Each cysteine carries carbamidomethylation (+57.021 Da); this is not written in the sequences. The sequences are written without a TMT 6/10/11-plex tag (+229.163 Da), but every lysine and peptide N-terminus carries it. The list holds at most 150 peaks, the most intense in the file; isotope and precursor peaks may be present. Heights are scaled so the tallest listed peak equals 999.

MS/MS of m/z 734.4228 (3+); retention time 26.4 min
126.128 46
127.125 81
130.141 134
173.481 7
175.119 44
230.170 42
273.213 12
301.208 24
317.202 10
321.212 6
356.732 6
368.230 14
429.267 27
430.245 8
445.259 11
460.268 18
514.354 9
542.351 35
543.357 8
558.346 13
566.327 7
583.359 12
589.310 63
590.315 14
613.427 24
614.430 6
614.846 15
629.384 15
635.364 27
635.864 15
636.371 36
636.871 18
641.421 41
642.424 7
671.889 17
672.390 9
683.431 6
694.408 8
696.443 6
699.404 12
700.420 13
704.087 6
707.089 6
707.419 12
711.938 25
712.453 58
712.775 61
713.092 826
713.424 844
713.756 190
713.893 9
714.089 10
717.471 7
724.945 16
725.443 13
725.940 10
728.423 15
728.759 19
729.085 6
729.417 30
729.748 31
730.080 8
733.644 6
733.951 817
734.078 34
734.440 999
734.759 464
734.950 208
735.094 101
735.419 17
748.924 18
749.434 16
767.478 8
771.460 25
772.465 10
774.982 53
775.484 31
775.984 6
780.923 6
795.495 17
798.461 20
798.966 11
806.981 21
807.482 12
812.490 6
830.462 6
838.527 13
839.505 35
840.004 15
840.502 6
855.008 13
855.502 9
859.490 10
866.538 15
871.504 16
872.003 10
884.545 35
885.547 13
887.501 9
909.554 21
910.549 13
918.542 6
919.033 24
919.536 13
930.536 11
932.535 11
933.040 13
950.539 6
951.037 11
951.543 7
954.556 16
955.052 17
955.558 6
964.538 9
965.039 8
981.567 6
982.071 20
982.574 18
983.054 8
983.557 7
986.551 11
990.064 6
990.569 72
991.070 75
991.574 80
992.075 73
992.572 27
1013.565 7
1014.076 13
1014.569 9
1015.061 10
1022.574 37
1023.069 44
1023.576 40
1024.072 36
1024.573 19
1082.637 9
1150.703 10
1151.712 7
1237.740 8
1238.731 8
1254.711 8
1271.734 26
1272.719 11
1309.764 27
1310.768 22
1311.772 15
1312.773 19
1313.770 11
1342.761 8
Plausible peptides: {"AQLVAM(+15.99)APIKDEWVR": "very high, 99%"}
Mods: oxidation on M6
Theoretical neutral mass: 2200.2444 Da
Error: +1.0 ppm
Bonds covered: 11 of 14
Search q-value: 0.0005
Protein's organism: Chlamydomonas reinhardtii
Neutral mass: 2200.247 Da
Order not fixed by the main ion series: P8-D11
Peaks accounted for: 126.128 -> reporter; 127.125 -> reporter; 130.141 -> reporter; 175.119 -> y1; 230.170 -> tag ion; 273.213 -> a1; 301.208 -> b1; 429.267 -> b2; 460.268 -> y3; 514.354 -> a3; 542.351 -> b3; 543.357 -> b3 iso1; 589.310 -> y4; 590.315 -> y4 iso1; 613.427 -> a4; 614.430 -> a4 iso1; 636.371 -> y8²⁺; 636.871 -> y8²⁺ iso1; 641.421 -> b4; 642.424 -> b4 iso1; 671.889 -> y9²⁺; 672.390 -> y9²⁺ iso1; 683.431 -> int(PIKD); 712.453 -> b5; 713.092 -> prec-CH4SO³⁺; 713.424 -> prec-CH4SO³⁺ iso1; 713.756 -> prec-CH4SO³⁺ iso2; 714.089 -> prec-CH4SO³⁺ iso3; 728.423 -> prec-H2O³⁺; 728.759 -> prec-H2O³⁺ iso1; 748.924 -> y11-CH4SO²⁺; 780.923 -> y11²⁺; 795.495 -> b6-CH4SO; 798.461 -> b11-NH3²⁺; 798.966 -> b11-NH3²⁺ iso1; 806.981 -> b11²⁺; 807.482 -> b11²⁺ iso1; 830.462 -> y12²⁺; 859.490 -> b6; 871.504 -> b12²⁺; 872.003 -> b12²⁺ iso1; 919.033 -> y14-CH4SO²⁺; 919.536 -> y14-CH4SO²⁺ iso1; 930.536 -> b7; 951.037 -> y14²⁺; 951.543 -> y14²⁺ iso1; 964.538 -> b13²⁺; 965.039 -> b13²⁺ iso1; 1014.076 -> b14²⁺; 1254.711 -> y8-NH3; 1271.734 -> y8; 1342.761 -> y9

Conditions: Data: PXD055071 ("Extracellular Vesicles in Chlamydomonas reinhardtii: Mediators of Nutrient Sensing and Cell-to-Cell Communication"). The sample derives from Chlamydomonas reinhardtii. Conditions of this sample: material: extracellular vesicles from culture medium. Digested with trypsin. Spectra were acquired by HCD fragmentation; the instrument was Orbitrap Fusion.